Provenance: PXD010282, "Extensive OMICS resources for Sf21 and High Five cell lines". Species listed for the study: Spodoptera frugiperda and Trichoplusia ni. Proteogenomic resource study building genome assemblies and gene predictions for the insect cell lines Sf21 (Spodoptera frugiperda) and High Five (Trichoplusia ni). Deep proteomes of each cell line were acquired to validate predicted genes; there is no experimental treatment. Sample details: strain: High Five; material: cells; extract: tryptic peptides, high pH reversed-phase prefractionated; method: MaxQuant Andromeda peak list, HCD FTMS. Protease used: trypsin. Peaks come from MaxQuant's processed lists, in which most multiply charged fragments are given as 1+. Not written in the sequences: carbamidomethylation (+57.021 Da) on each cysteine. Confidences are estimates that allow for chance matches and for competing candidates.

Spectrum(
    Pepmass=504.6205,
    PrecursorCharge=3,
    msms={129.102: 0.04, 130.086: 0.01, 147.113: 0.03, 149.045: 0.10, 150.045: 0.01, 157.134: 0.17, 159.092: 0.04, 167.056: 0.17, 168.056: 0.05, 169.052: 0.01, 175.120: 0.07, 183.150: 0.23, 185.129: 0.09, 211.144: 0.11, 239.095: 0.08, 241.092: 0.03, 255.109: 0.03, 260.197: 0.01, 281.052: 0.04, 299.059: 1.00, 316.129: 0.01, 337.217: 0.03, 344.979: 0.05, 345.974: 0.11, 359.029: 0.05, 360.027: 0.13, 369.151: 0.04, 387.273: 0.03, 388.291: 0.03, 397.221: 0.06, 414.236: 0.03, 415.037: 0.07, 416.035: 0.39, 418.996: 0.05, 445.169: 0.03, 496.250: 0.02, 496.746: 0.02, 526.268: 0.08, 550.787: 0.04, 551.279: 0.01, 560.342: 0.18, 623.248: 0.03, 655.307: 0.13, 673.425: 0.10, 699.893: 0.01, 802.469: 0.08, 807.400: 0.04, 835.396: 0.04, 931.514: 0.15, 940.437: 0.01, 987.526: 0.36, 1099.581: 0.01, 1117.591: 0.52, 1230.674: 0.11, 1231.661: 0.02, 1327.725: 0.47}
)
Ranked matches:
#1 LAPIWEELGDKLK: 99%
Modifications: none
Monoisotopic mass: 1510.8395 Da
Explained intensity: 42%
Bonds covered: 11 of 12
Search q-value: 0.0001
Protein match: Protein disulfide-isomerase (LOC113501793, A0A7E5WEJ6)
Protein positions: 400-412
Precursor neutral mass: 1510.840 Da
Order not shown by the fragments: G9-D10
Marked peaks: 129.102: y1-H2O, 130.086: y1-NH3, 147.113: y1, 157.134: a2, 159.092: imm W, 185.129: b2, 260.197: y2, 337.217: y6++, 388.291: y3, 397.221: int. PIW, 414.236: int. LGDK, 445.169: int. WEE, 526.268: int. PIWE, 550.787: y9-NH3++, 560.342: y5, 655.307: int. PIWEE, 673.425: y6, 699.893: y12++, 802.469: y7, 931.514: y8, 1099.581: y9-H2O, 1117.591: y9, 1230.674: y10, 1327.725: y11